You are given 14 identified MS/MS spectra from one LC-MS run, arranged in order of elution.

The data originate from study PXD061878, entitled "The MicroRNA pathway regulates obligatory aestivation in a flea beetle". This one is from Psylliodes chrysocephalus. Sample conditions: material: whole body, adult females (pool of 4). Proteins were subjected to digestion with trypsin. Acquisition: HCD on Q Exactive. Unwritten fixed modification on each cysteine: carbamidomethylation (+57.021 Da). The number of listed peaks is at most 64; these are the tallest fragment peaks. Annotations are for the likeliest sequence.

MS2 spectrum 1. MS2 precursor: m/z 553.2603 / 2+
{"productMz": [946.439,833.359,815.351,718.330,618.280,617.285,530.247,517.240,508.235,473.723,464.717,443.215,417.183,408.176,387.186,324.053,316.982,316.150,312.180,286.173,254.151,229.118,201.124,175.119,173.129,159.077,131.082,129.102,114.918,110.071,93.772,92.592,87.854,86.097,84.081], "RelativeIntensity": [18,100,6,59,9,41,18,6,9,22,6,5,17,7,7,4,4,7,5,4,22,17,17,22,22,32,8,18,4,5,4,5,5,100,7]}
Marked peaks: {"imm. L/I": 86.097, "imm. H": 110.071, "a2": 131.082, "b2": 159.077, "internal SI-CO": 173.129, "y1": 175.119, "internal SI": 201.124, "internal ID": 229.118, "b3-H2O": 254.151, "y2": 312.180, "internal SID": 316.150, "b4": 387.186, "y7-H2O^2+": 408.176, "y7^2+": 417.183, "y3": 443.215, "y8-H2O^2+": 464.717, "y8^2+": 473.723, "y9-H2O^2+": 508.235, "y9^2+": 517.240, "y4": 530.247, "y5": 617.285, "y6": 718.330, "y7-H2O": 815.351, "y7": 833.359, "y8": 946.439}
Best hit: ASIDTSSMHR as its M+1 isotope
Match confidence: 0.99
Calculated mass: 1103.5030 Da; Order not fixed by the main ion series: none

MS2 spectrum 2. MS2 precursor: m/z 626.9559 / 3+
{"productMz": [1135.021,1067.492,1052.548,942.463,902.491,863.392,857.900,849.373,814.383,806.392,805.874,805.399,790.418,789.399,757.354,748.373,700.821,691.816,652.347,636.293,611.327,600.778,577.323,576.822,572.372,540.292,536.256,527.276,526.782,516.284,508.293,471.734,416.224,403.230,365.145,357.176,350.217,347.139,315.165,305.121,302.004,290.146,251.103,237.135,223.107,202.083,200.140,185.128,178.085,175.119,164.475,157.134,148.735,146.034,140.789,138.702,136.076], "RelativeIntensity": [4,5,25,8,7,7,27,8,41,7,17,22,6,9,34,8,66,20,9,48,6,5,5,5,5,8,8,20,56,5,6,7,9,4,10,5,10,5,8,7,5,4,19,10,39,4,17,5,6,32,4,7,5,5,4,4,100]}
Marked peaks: {"imm. Y": 136.076, "y1": 175.119, "internal SN": 202.083, "a2": 223.107, "b2": 251.103, "y2": 290.146, "internal SNL": 315.165, "b3-H2O": 347.139, "internal NLE": 357.176, "b3": 365.145, "y3": 403.230, "y8^2+": 471.734, "y9^2+": 536.256, "y4": 540.292, "y10^2+": 600.778, "y5": 611.327, "y11^2+": 636.293, "y12-H2O^2+": 691.816, "y12^2+": 700.821, "y6": 748.373, "y13^2+": 757.354, "y7": 805.399, "y14-NH3^2+": 805.874, "y14^2+": 814.383, "y15-NH3^2+": 849.373, "y15^2+": 857.900, "y8": 942.463}
Best hit: YSNLEAEEHGHAHLDR as its M+1 isotope
Match confidence: 0.99
Calculated mass: 1876.8452 Da; Order not fixed by the main ion series: none

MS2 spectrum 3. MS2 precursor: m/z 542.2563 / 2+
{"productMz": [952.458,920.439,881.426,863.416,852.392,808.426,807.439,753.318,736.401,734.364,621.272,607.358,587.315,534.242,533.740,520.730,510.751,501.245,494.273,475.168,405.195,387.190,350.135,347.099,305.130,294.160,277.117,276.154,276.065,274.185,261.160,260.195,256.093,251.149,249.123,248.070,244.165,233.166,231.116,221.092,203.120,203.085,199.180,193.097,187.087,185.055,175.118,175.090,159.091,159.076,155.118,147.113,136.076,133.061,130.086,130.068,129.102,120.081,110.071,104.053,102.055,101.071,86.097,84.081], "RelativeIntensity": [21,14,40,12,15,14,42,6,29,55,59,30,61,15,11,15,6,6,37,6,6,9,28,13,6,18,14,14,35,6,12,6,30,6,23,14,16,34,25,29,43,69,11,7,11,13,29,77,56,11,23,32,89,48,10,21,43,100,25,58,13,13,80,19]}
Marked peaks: {"imm. L/I": 86.097, "imm. E": 102.055, "imm. Y": 136.076, "y1": 175.118, "a2": 248.070, "y2": 274.185, "b2": 276.065, "b3": 347.099, "y4": 494.273, "y5": 607.358, "y6": 736.401, "y7": 807.439}
Best hit: DCAELGYVR as its M+1 isotope
Match confidence: 0.90
Calculated mass: 1081.4862 Da; Order not fixed by the main ion series: D1-C2, G6-Y7

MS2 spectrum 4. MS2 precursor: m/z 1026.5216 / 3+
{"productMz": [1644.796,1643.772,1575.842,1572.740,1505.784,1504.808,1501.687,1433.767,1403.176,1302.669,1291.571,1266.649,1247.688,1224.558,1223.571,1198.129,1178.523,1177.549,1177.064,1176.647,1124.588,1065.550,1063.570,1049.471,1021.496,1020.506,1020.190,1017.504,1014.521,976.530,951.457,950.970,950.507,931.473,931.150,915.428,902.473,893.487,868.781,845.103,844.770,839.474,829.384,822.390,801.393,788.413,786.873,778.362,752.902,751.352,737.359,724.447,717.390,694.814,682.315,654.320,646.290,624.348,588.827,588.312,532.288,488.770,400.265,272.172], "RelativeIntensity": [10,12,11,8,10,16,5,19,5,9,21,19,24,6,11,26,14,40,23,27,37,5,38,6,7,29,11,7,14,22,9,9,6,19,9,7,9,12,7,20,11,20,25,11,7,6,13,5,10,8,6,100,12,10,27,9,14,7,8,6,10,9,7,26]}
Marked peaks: {"y2": 272.172, "y3": 400.265, "y8^2+": 488.770, "y9^2+": 532.288, "y10^2+": 588.827, "y11^2+": 624.348, "b12^2+": 646.290, "a7": 654.320, "b7": 682.315, "b13^2+": 694.814, "y12^2+": 717.390, "y6": 724.447, "b14^2+": 751.352, "y13^2+": 752.902, "b15-NH3^2+": 778.362, "b15^2+": 786.873, "y14^2+": 788.413, "a8": 801.393, "b16^2+": 822.390, "b8": 829.384, "y7": 839.474, "y16^2+": 893.487, "b17^2+": 915.428, "y17^2+": 950.507, "b18^2+": 950.970, "y8": 976.530, "prec-H2O^3+": 1020.190, "prec-NH3^3+": 1020.506, "b10": 1049.471, "y9": 1063.570, "y20^2+": 1124.588, "y10": 1176.647, "b22^2+": 1177.064, "b11": 1177.549, "y21^2+": 1198.129, "y11": 1247.688, "y22^2+": 1266.649, "b12": 1291.571, "b26^2+": 1403.176, "y12": 1433.767, "b14": 1501.687, "y13": 1504.808, "b15": 1572.740, "y14": 1575.842, "b16": 1643.772}
Best hit: IGDSTAHFGYQNPLAAWALSHDPNLKPR as its M+1 isotope
Match confidence: 0.99
Calculated mass: 3075.5315 Da; Order not fixed by the main ion series: I1-A6, G9-Y10, P23-L25, P27-R28

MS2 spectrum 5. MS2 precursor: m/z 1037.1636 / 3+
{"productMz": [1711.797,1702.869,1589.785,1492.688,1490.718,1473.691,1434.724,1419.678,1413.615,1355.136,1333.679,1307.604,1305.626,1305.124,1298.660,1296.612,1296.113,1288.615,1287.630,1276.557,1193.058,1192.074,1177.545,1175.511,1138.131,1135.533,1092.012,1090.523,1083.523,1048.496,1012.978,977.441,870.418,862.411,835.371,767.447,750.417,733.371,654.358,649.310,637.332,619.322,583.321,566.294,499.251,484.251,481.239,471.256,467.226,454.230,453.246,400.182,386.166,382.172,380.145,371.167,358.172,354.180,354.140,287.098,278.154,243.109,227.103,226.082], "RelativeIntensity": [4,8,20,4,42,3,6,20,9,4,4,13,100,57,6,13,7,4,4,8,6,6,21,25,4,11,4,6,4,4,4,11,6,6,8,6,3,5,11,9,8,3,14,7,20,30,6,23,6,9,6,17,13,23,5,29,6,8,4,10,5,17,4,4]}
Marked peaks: {"internal GGGD": 287.098, "b5-H2O": 382.172, "b5": 400.182, "a6": 471.256, "b6-H2O": 481.239, "b6": 499.251, "y5": 649.310, "y7": 835.371, "y20^2+": 1012.978, "y21^2+": 1048.496, "b12": 1083.523, "y22^2+": 1092.012, "y23^2+": 1135.533, "y11": 1175.511, "y24^2+": 1192.074, "y12": 1276.557, "y26-H2O^2+": 1296.113, "y26-NH3^2+": 1296.612, "y26^2+": 1305.124, "y26^2+ isotope": 1305.626, "y13": 1413.615, "y17": 1711.797}
Best hit: LGGGDVPELSSAAELGGAIHTPAGDADNQTMR as its M+2 isotope
Match confidence: 0.90
Calculated mass: 3106.4626 Da; Order not fixed by the main ion series: L1-D5, P7-E8, A13-L15, G16-I19, P22-D25, A26-D27, N28-R32

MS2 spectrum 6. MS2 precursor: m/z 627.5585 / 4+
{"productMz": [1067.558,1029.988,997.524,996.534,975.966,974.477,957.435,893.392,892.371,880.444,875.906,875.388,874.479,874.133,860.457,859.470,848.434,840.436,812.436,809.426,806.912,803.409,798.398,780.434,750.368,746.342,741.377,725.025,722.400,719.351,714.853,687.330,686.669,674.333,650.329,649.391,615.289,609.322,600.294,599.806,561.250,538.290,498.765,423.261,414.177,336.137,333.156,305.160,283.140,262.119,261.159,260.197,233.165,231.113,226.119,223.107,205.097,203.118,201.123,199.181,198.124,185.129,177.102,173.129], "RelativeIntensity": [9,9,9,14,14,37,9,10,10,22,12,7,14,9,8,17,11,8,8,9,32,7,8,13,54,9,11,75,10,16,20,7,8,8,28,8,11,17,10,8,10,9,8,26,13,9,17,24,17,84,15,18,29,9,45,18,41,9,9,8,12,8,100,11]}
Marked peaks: {"a2": 177.102, "internal LA": 185.129, "internal PQ-CO": 198.124, "b2": 205.097, "internal PQ": 226.119, "internal FL-CO": 233.165, "y2": 260.197, "internal FL": 261.159, "b3": 262.119, "internal PQG": 283.140, "y5^2+": 305.160, "b4": 333.156, "internal GMF": 336.137, "y3": 423.261, "y8^2+": 498.765, "y4": 538.290, "internal PQGMF": 561.250, "y10^2+": 599.806, "y5": 609.322, "b7": 615.289, "y11^2+": 650.329, "internal PQGMFL": 674.333, "y12^2+": 714.853, "y6": 722.400, "y19^3+": 725.025, "y13^2+": 750.368, "y14-NH3^2+": 798.398, "y14^2+": 806.912, "y7": 859.470, "b9-H2O": 875.388, "y15^2+": 880.444, "b9": 893.392, "y17^2+": 974.477, "b19-NH3^2+": 975.966, "y8": 996.534, "y18-NH3^2+": 1029.988, "y9": 1067.558}
Best hit: GFGAPQGMFLAETMAHHIADYLK as its M+2 isotope
Match confidence: 0.99
Calculated mass: 2504.1981 Da; Order not fixed by the main ion series: G1-F2, P5-Q6, L22-K23

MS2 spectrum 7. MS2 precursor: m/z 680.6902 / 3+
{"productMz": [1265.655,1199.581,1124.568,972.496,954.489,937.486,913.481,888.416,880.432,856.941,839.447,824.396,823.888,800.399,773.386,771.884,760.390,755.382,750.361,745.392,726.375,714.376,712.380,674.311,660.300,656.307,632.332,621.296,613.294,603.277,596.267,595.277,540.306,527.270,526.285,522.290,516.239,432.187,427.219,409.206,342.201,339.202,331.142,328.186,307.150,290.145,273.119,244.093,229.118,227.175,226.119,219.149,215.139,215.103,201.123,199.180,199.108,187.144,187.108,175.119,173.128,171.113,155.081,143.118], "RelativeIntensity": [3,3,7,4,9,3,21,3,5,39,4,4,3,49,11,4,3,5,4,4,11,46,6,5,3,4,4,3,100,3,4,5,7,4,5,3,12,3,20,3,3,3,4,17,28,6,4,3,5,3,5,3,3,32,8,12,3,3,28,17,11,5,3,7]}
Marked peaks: {"a2": 143.118, "b2": 171.113, "y1": 175.119, "y2-NH3": 273.119, "y2": 290.145, "y5^2+": 307.150, "b3": 331.142, "internal LEV": 342.201, "internal EVPT": 427.219, "b4": 432.187, "y4": 516.239, "b5-H2O": 527.270, "y5-H2O": 595.277, "y5-NH3": 596.267, "y5": 613.294, "b6-H2O": 656.307, "b6": 674.311, "y6": 726.375, "a7": 745.392, "b7-H2O": 755.382, "b7": 773.386, "y7": 839.447, "y8": 954.489, "b11": 1199.581, "y11": 1265.655}
Best hit: GICTLEVPTIDLIPPEDR as its M+2 isotope
Match confidence: 0.99
Calculated mass: 2037.0452 Da; Order not fixed by the main ion series: G1-I2, L5-E6, P8-I10, P15-E16

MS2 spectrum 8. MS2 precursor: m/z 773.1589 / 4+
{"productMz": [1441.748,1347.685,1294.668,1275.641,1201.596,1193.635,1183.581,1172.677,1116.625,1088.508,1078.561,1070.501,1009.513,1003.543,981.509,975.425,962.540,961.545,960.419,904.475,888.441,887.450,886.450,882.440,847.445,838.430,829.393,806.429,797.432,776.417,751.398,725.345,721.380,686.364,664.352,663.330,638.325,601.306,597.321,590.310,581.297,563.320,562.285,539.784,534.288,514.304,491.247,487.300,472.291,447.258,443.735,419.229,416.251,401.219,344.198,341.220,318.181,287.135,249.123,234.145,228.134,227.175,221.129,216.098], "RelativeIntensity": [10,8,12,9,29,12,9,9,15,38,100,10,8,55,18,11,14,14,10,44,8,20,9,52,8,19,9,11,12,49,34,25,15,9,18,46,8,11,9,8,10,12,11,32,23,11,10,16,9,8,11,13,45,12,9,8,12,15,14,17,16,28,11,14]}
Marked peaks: {"internal ANT": 287.135, "b3": 318.181, "b4-H2O": 401.219, "y4": 416.251, "b4": 419.229, "b5-H2O": 514.304, "y10^2+": 539.784, "y5": 563.320, "y11^2+": 590.310, "y12-H2O^2+": 638.325, "y7": 751.398, "b15-H2O^2+": 797.432, "b15^2+": 806.429, "y8": 882.440, "y9": 981.509, "y10": 1078.561, "y12-H2O": 1275.641}
Best hit: AVFTLTLQHPVGFEAIANTPVMSTFPTAK as its M+1 isotope
Match confidence: 0.85
Calculated mass: 3087.6103 Da; Order not fixed by the main ion series: A1-F3, L5-A15, I16-N18, S23-T24, P26-K29

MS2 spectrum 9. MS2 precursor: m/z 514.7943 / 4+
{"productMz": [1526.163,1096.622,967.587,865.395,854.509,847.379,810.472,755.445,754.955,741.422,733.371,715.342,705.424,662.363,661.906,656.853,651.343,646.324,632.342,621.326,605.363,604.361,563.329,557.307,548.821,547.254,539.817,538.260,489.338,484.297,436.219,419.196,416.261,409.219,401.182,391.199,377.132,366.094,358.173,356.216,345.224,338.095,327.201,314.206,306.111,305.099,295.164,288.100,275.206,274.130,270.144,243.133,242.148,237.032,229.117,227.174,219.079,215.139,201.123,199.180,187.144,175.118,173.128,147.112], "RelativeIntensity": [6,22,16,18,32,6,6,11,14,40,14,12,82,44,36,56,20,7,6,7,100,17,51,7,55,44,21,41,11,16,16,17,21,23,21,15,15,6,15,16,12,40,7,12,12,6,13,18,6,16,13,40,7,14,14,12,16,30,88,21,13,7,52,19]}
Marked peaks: {"y1": 147.112, "internal SL-CO": 173.128, "internal LT-CO": 187.144, "internal LL-CO": 199.180, "internal SL": 201.123, "internal LT": 215.139, "b2": 219.079, "internal LL": 227.174, "internal DL": 229.117, "internal LQ": 242.148, "internal LE": 243.133, "y2": 275.206, "b3-H2O": 288.100, "b3": 306.111, "internal SLL": 314.206, "internal LLE": 356.216, "a4": 391.199, "b4-H2O": 401.182, "b4": 419.196, "y8^2+": 484.297, "y4": 489.338, "y9-H2O^2+": 539.817, "b5": 547.254, "y9^2+": 548.821, "y5": 604.361, "y10^2+": 605.363, "b6": 646.324, "y11^2+": 661.906, "y12^2+": 705.424, "b7-H2O": 715.342, "y6": 741.422, "y13^2+": 754.955, "y14-NH3^2+": 810.472, "y7": 854.509, "y8": 967.587, "y9": 1096.622}
Best hit: MSSLQVSLLEIIHDLTKK as its M+1 isotope
Match confidence: 0.99
Calculated mass: 2054.1446 Da; Order not fixed by the main ion series: M1-S2, L15-T16

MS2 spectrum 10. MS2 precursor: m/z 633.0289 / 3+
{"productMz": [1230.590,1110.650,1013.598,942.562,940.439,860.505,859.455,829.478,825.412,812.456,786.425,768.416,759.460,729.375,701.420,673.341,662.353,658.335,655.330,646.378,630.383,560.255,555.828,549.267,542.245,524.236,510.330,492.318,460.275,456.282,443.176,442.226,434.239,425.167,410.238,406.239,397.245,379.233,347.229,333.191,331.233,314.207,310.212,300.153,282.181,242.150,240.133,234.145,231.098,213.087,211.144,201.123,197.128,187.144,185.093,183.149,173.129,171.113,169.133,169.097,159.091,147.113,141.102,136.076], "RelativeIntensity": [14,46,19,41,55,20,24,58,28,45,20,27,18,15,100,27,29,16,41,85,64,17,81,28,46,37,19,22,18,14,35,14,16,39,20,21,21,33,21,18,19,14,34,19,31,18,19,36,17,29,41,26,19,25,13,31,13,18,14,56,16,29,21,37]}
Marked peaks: {"internal PA-CO": 141.102, "y1": 147.113, "internal PA": 169.097, "internal GL": 171.113, "internal TV-CO": 173.129, "internal LP-CO": 183.149, "internal TV": 201.123, "internal LP": 211.144, "b2-H2O": 213.087, "b2": 231.098, "internal IQ": 242.150, "internal LPA": 282.181, "internal GLE": 300.153, "y3-NH3": 314.207, "y3": 331.233, "y8-H2O^2+": 406.239, "internal PAIQ": 410.238, "b4-H2O": 443.176, "y4": 460.275, "b5-H2O": 542.245, "y11^2+": 555.828, "b5": 560.255, "y6": 630.383, "b6-H2O": 655.330, "b6": 673.341, "y7": 701.420, "b7-H2O": 768.416, "b7": 786.425, "y8-NH3": 812.456, "y8": 829.478, "y9": 942.562, "y10": 1013.598, "y11": 1110.650}
Best hit: ETETVLLPAIQAGLEALK as its M+1 isotope
Match confidence: 0.99
Calculated mass: 1895.0615 Da; Order not fixed by the main ion series: E1-T2, E3-V5, G13-L14, A16-L17

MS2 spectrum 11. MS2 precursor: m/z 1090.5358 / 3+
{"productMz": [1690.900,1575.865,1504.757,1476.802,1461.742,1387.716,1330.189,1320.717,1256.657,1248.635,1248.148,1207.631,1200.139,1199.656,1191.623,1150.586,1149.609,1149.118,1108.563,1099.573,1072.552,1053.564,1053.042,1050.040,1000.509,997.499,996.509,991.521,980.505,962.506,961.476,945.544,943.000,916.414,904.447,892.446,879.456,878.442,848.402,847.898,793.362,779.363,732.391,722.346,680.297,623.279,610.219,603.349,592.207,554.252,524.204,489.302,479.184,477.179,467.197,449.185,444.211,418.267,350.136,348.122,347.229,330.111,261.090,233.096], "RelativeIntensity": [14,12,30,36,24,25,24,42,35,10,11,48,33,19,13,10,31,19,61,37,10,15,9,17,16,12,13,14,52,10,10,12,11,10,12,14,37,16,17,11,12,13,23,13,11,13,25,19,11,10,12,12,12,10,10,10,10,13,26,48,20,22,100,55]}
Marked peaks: {"a2": 233.096, "b2": 261.090, "b3-H2O": 330.111, "y3": 347.229, "b3": 348.122, "internal SFD": 350.136, "y4": 418.267, "b4-H2O": 477.179, "y5": 489.302, "b5-H2O": 592.207, "y6": 603.349, "b5": 610.219, "y7": 732.391, "y8": 879.456, "y18^2+": 943.000, "y9": 980.505, "y19^2+": 1000.509, "y20^2+": 1050.040, "y21^2+": 1099.573, "y10": 1108.563, "y22^2+": 1149.118, "y22^2+ isotope": 1149.609, "y11": 1207.631, "y24-NH3^2+": 1248.148, "y24^2+": 1256.657, "y12": 1320.717, "y25^2+": 1330.189, "y26^2+": 1387.716, "y14": 1476.802, "y28^2+": 1504.757, "y15": 1575.865, "y16": 1690.900}
Best hit: MESFDFNTVVVDGHDVGVLVQTFENAATVK as its M+1 isotope
Match confidence: 0.99
Calculated mass: 3267.5758 Da; Order not fixed by the main ion series: M1-E2, N7-T8, G13-H14, G17-V18, T28-K30

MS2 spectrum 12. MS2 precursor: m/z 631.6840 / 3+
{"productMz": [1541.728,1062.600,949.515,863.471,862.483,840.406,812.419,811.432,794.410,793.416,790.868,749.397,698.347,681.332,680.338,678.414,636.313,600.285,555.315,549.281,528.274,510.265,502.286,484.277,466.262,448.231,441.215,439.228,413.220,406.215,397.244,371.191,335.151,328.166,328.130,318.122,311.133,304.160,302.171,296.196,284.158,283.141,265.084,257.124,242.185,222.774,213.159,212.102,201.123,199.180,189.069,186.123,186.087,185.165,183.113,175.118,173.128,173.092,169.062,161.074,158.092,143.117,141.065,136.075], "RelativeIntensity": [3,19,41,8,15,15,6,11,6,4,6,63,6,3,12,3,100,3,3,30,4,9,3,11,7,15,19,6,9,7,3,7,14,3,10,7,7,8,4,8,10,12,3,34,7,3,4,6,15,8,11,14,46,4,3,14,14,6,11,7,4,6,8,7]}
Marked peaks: {"a2": 158.092, "b2-NH3": 169.062, "internal SI-CO": 173.128, "y1": 175.118, "internal SI-H2O": 183.113, "b2": 186.087, "internal SI": 201.123, "b3": 257.124, "internal IST-H2O": 284.158, "internal IST": 302.171, "b4-NH3": 311.133, "y2-NH3": 318.122, "b4": 328.166, "y2": 335.151, "y3": 448.231, "y8-H2O^2+": 466.262, "b6-H2O": 510.265, "b6": 528.274, "y4": 549.281, "y5": 636.313, "b8-H2O": 698.347, "y6": 749.397, "b9-H2O": 811.432, "b9-NH3": 812.419, "y7": 862.483, "y8": 949.515, "y9": 1062.600}
Best hit: ANAASISTIISLLSTLCR as its M+2 isotope
Match confidence: 0.99
Calculated mass: 1890.0244 Da; Order not fixed by the main ion series: A1-N2, S5-I6, S7-I9

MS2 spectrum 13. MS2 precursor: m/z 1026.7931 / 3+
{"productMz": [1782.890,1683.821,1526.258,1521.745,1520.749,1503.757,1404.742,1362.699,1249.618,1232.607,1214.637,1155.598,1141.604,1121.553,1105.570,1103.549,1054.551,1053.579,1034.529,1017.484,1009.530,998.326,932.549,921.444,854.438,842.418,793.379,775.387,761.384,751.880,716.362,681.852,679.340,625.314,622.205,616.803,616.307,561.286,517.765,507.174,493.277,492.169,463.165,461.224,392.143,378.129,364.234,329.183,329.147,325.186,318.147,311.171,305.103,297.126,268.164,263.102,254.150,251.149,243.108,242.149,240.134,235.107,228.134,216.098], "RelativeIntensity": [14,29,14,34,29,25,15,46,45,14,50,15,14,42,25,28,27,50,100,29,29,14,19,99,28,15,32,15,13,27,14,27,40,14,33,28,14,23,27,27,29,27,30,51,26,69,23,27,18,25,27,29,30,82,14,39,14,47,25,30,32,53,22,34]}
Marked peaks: {"internal SQ": 216.098, "internal AY": 235.107, "internal QL": 242.149, "internal NQ": 243.108, "b2": 251.149, "internal DF": 263.102, "y2": 297.126, "internal QLS-H2O": 311.171, "internal VND": 329.147, "internal QLS": 329.183, "b3": 364.234, "internal DFD": 378.129, "internal FDE": 392.143, "b8^2+": 461.224, "internal NDFD": 492.169, "b4": 493.277, "internal DFDE": 507.174, "b9^2+": 517.765, "b10^2+": 561.286, "b11-H2O^2+": 616.307, "b11-NH3^2+": 616.803, "b11^2+": 625.314, "b6": 679.340, "b12^2+": 681.852, "b13-H2O^2+": 716.362, "b14-H2O^2+": 751.880, "b7": 793.379, "b15^2+": 842.418, "b8": 921.444, "b9-NH3": 1017.484, "b9": 1034.529, "b10-H2O": 1103.549, "b10": 1121.553, "b11-NH3": 1232.607, "b11": 1249.618, "b12": 1362.699, "b14-NH3": 1503.757, "b14": 1520.749, "b14 isotope": 1521.745, "b15": 1683.821, "b16": 1782.890}
Best hit: LHIEGENQLSQLSAYVNDFDEFDDFM as its M+2 isotope
Match confidence: 0.98
Calculated mass: 3075.3444 Da; Order not fixed by the main ion series: L1-H2, G5-E6, S13-A14, N17-D24, F25-M26

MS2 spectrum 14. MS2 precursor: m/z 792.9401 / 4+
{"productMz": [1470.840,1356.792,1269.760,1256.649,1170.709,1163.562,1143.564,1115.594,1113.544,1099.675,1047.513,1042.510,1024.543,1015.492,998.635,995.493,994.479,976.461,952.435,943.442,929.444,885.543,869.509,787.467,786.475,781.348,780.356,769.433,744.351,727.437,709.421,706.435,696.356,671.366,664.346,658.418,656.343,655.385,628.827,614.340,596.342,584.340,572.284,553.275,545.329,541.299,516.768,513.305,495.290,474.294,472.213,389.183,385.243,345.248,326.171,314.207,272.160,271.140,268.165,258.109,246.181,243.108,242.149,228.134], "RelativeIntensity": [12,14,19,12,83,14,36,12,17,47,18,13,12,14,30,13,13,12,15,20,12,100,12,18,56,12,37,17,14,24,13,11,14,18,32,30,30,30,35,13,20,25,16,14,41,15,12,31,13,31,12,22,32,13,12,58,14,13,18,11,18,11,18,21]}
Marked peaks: {"internal VQ": 228.134, "internal QL": 242.149, "internal QN": 243.108, "y2": 246.181, "internal QE": 258.109, "internal AAQ": 271.140, "internal VAT": 272.160, "b3": 314.207, "y3": 345.248, "b4": 385.243, "y4": 474.294, "b6-H2O": 495.290, "b6": 513.305, "y5": 545.329, "b7": 584.340, "y6": 658.418, "b8": 671.366, "y7-NH3": 769.433, "y7": 786.475, "y8": 885.543, "y9": 998.635, "b11": 1015.492, "y10": 1099.675, "b12": 1143.564, "y11": 1170.709, "b13": 1256.649, "y12": 1269.760, "y13": 1356.792, "y14": 1470.840}
Best hit: TLVAGAASSQEQLAVAAQNSVATIVQLAEVVK as its M+2 isotope
Match confidence: 0.98
Calculated mass: 3165.7245 Da; Order not fixed by the main ion series: T1-V3, G5-A6, S9-E11, A14-Q18, V31-K32